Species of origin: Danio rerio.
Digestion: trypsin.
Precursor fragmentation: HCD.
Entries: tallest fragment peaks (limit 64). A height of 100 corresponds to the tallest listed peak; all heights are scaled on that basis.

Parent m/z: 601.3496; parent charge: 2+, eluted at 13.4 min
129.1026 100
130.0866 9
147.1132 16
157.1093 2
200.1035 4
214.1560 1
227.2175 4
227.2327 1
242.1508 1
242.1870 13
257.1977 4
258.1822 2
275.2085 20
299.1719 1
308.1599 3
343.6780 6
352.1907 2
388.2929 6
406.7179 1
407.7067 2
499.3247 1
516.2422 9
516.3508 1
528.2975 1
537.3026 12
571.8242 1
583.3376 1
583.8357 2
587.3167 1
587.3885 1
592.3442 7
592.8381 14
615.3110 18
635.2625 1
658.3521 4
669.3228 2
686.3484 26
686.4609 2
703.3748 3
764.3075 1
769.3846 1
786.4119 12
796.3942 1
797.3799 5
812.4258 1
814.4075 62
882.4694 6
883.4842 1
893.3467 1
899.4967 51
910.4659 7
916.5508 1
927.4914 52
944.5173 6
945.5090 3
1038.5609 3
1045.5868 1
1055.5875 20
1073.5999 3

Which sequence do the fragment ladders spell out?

Precursor at m/z 601.3496 and 2+, hence neutral mass 1200.685 Da.

Reading from the C-terminal end, the y series starts at water plus a proton (19.018):
y1 147.1132: +128.0954 = K
y2 275.2085: +128.0953 = K
y3 388.2929: +113.0844 = L/I
y4 516.3508: +128.0579 = Q
y5 587.3885: +71.0377 = A
y6 686.4609: +99.0724 = V
y8 916.5508: +230.0899 = a gap that fits E + T, or M + V (order open)
y9 1045.5868: +129.0360 = E
End of the y ladder to MH+: 156.11 = R

b ions read from the N-terminal end; the starting point is a proton (1.007):
b? 516.2422: +515.2349 = an open gap
b? 615.3110: +99.0688 = V
b? 686.3484: +71.0374 = A
b? 814.4075: +128.0591 = Q
b? 927.4914: +113.0839 = L/I
b? 1055.5875: +128.0961 = K
What is left from the last b ion to MH+ less water: 128.09 = K

Together the steps give RE[gap 230.0899]VAQLKK, with each open stretch written as its mass. Read L as L or I.

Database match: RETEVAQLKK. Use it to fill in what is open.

TE weighs 230.090, for the gap of 230.0899.
The whole peptide comes to 1200.683 Da, against 1200.685 measured.

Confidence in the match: very strong, 99%
Explained peaks:
- 129.1026: y1-H2O
- 130.0866: y1-NH3
- 147.1132: y1
- 200.1035: int(AQ)
- 214.1560: int(QL-CO)
- 242.1508: int(QL)
- 242.1870: int(LK)
- 257.1977: y2-H2O
- 258.1822: y2-NH3
- 275.2085: y2
- 299.1719: int(VAQ)
- 308.1599: b5^2
- 343.6780: b6^2
- 388.2929: y3
- 407.7067: b7^2
- 499.3247: y4-NH3
- 516.2422: b4
- 516.3508: y4
- 528.2975: b9^2
- 587.3167: a5
- 587.3885: y5
- 592.3442: precursor-H2O^2
- 592.8381: precursor-NH3^2
- 615.3110: b5
- 658.3521: a6
- 669.3228: b6-NH3
- 686.3484: b6
- 686.4609: y6
- 786.4119: a7
- 796.3942: b7-H2O
- 797.3799: b7-NH3
- 814.4075: b7
- 899.4967: a8
- 910.4659: b8-NH3
- 916.5508: y8
- 927.4914: b8
- 1038.5609: b9-NH3
- 1045.5868: y9
- 1055.5875: b9